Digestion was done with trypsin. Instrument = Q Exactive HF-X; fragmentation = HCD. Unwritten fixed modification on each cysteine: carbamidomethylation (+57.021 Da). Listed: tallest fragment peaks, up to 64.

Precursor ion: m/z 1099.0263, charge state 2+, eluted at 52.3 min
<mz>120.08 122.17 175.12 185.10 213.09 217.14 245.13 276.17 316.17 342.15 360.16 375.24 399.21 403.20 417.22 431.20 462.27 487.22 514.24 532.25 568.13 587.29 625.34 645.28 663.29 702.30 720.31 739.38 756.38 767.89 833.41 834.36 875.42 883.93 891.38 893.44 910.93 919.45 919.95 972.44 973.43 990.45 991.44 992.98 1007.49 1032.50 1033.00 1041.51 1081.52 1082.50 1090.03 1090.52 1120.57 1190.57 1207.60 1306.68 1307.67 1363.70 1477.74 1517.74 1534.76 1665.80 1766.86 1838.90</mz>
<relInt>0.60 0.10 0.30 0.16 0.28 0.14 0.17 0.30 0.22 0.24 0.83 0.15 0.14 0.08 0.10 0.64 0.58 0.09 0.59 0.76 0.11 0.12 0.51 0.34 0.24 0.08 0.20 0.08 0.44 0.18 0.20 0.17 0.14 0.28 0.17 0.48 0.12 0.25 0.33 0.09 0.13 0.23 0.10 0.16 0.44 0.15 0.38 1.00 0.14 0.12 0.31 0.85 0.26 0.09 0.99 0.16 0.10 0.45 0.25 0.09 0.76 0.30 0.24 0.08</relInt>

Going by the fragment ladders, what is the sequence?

For precursor m/z 1099.0263 and charge 2+: neutral mass 2196.038 Da.

y series, reading in from the C-terminus, initial value water plus a proton (19.018):
y1 175.12: +156.10 = R
y2 276.17: +101.05 = T
y3 375.24: +99.07 = V
y4 462.27: +87.03 = S
y5 625.34: +163.07 = Y
y6 756.38: +131.04 = M
y7 893.44: +137.06 = H
y8 1007.49: +114.05 = N
y9 1120.57: +113.08 = L/I
y10 1207.60: +87.03 = S
y11 1306.68: +99.08 = V
y12 1363.70: +57.02 = G
y13 1477.74: +114.04 = N
y14 1534.76: +57.02 = G
y15 1665.80: +131.04 = M
y16 1766.86: +101.06 = T
Subtracting the last y ion from MH+: 430.19 = an unread stretch

b series | from N-terminus | start H+ (1.007):
b2 213.09: +212.08 = maybe D + P; order not shown
b3 360.16: +147.07 = F
b4 431.20: +71.04 = A
b5 532.25: +101.05 = T
b6 663.29: +131.04 = M
b7 720.31: +57.02 = G
b8 834.36: +114.05 = N
b9 891.38: +57.02 = G
b10 990.45: +99.07 = V
b12 1190.57: +200.12 = maybe L/I + S, or T + V; order not shown

These singly charged ions give only part of the sequence: <gap 212.08>FATMGNGVSLNHMYSVTR. I and L are not distinguished.

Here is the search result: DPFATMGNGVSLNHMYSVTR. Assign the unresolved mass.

212.08: DP, 212.080 by calculation
Calculated mass 2196.009 Da; observed 2196.038 Da.

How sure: 0.99
Peak assignments: 120.08 = F immonium | 175.12 = y1 | 185.10 = a2 | 213.09 = b2 | 217.14 = int(PF-CO) | 245.13 = int(PF) | 276.17 = y2 | 316.17 = int(PFA) | 342.15 = b3-H2O | 360.16 = b3 | 375.24 = y3 | 403.20 = a4 | 431.20 = b4 | 462.27 = y4 | 514.24 = b5-H2O | 532.25 = b5 | 625.34 = y5 | 645.28 = b6-H2O | 663.29 = b6 | 702.30 = b7-H2O | 720.31 = b7 | 739.38 = y13 2+ | 756.38 = y6 | 767.89 = y14 2+ | 833.41 = y15 2+ | 834.36 = b8 | 883.93 = y16 2+ | 891.38 = b9 | 893.44 = y7 | 910.93 = y17-NH3 2+ | 919.45 = y17 2+ | 919.95 = y17 2+ iso1 | 972.44 = b10-H2O | 973.43 = b10-NH3 | 990.45 = b10 | 992.98 = y18 2+ | 1007.49 = y8 | 1032.50 = y19-H2O 2+ | 1033.00 = y19-NH3 2+ | 1041.51 = y19 2+ | 1090.03 = prec-H2O 2+ | 1090.52 = prec-NH3 2+ | 1120.57 = y9 | 1190.57 = b12 | 1207.60 = y10 | 1306.68 = y11 | 1363.70 = y12 | 1477.74 = y13 | 1517.74 = y14-NH3 | 1534.76 = y14 | 1665.80 = y15 | 1766.86 = y16